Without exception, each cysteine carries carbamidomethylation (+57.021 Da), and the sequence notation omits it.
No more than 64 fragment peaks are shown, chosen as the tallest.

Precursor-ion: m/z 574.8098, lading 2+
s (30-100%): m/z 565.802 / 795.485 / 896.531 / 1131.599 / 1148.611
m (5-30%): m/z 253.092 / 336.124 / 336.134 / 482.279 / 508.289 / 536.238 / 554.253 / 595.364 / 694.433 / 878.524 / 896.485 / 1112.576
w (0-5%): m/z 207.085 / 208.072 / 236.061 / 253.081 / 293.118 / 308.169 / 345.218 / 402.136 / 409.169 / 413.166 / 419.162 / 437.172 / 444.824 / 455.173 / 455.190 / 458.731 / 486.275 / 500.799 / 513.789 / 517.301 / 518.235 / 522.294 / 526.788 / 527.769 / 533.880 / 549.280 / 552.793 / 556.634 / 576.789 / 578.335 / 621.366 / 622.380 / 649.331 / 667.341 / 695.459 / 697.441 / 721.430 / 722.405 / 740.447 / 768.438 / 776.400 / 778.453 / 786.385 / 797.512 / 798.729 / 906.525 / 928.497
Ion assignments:
m/z 345.218: y3
m/z 482.279: y4
m/z 595.364: y5
m/z 694.433: y6
m/z 795.485: y7
m/z 896.531: y8
m/z 517.301: y9^2
m/z 253.092: b2
m/z 455.190: b4
m/z 554.253: b5
m/z 667.341: b6
m/z 578.335: y5-NH3
m/z 778.453: y7-NH3
m/z 878.524: y8-H2O
m/z 508.289: y9-H2O^2
m/z 336.134: b3-H2O
m/z 437.172: b4-H2O
m/z 536.238: b5-H2O
m/z 649.331: b6-H2O
m/z 786.385: b7-H2O
m/z 565.802: precursor-H2O^2
m/z 1148.611: precursor
m/z 308.169: internal HAV
Proposed peptide: DHTTVLHAVR
Posterior probability: 0.99
Other contenders: none close
Modified residues: none
Molecular formula: C49H81N17O15
Calculated mass: 1147.6098 Da
From protein: Chromosomal replication initiator protein DnaA (dnaA, B8GWW5)
Position in protein: 456-465
Species: Caulobacter vibrioides
Observed mass: 1147.605 Da
Order taken from the database: A8-R10

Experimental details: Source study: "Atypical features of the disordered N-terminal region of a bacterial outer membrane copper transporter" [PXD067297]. The sample was sourced from Caulobacter vibrioides NA1000. Sample details: strain: NA1000; medium: PYE. Proteolysis was carried out with trypsin. Instrument | timsTOF Pro.